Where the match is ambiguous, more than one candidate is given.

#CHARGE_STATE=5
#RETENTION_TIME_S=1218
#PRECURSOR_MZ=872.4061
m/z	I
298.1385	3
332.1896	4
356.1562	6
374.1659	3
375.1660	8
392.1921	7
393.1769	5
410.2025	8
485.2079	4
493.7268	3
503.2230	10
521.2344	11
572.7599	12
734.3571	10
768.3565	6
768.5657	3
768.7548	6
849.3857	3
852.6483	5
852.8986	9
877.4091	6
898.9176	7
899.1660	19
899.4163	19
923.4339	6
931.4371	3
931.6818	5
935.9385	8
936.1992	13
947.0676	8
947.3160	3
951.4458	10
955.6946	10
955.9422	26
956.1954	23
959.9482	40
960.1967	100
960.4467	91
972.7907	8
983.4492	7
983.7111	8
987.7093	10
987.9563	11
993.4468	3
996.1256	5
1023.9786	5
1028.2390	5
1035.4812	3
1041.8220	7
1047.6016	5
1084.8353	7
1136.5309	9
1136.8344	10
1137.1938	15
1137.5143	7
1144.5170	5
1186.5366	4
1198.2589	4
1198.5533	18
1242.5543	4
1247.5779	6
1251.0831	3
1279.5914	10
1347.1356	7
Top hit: FTGSQPFGQGVEHATANKQVC(+57.02)KPRNPC(+57.02)TDGTHDC(+57.02)NKNAK as its M+1 isotope, low
Neutral mass: 4356.994 Da (M+1 peak)
Peak annotations:
mz,ion
332.19,y3
734.36,y6
849.39,y7
493.73,y8^2
1144.52,y10
572.76,y10^2
1186.54,y20^2
1136.53,y30^3
1279.59,y34^3
393.18,b4
521.23,b5
485.21,y8-NH3^2
375.17,b4-H2O
503.22,b5-H2O

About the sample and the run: The origin of the sample is Homo sapiens. Experimental condition: clinical group: rheumatoid arthritis; material: CD14+ monocytes; method: LC-MS/MS Q Exactive. Peptides were produced with trypsin as the protease. Fragmentation: HCD.